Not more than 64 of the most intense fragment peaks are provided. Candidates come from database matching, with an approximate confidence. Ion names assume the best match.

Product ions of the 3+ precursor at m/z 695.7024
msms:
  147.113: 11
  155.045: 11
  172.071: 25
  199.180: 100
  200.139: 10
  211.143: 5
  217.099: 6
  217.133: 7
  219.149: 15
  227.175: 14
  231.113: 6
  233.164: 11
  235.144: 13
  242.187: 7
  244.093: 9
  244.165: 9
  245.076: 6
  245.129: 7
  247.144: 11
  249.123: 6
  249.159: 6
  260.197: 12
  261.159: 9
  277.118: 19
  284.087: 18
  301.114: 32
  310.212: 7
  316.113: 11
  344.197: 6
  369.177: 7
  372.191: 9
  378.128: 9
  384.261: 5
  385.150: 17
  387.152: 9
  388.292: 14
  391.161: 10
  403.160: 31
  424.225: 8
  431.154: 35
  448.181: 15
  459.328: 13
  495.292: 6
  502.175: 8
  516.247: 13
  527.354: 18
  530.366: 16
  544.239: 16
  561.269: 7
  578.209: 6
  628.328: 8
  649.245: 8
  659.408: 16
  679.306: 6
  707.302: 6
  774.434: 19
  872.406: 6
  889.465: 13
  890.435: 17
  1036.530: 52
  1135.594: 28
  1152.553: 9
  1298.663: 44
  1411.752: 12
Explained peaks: y1 +K at 147.113; y2 +L at 260.197; y3 +K at 388.292; y4 +A at 459.328; y5 +A at 530.366; y6 +E at 659.408; y7 +D at 774.434; y8 +D at 889.465; y9 +F at 1036.530; y10 +V at 1135.594; y11 +Y at 1298.663; y12 +I at 1411.752; b2 +II at 227.175; y2-H2O at 242.187; a2 at 199.180; internal GNE at 301.114; internal DEA at 316.113; internal FDD at 378.128; internal AAKL at 384.261; internal DEAA at 387.152; internal NEF at 391.161; internal FIY at 424.225; internal GNEF at 448.181
Plausible peptides: {"IIGNEFIYVFDDEAAKLK": "99%"}
Mods: none
Chemical formula: C98H149N21O29
Backbone bonds with an ion: 13 of 17
Source protein: GMP synthase [glutamine-hydrolyzing] (guaA, A0A0B6AGB1)
Position in protein: 294-311
Species: Priestia megaterium

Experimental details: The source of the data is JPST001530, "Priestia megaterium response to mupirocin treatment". Sample species: Priestia megaterium NBRC 15308 = ATCC 14581. Conditions of this sample: strain: NBRC 15308 (ATCC 14581). The proteins underwent trypsin digestion. Recorded on Q Exactive.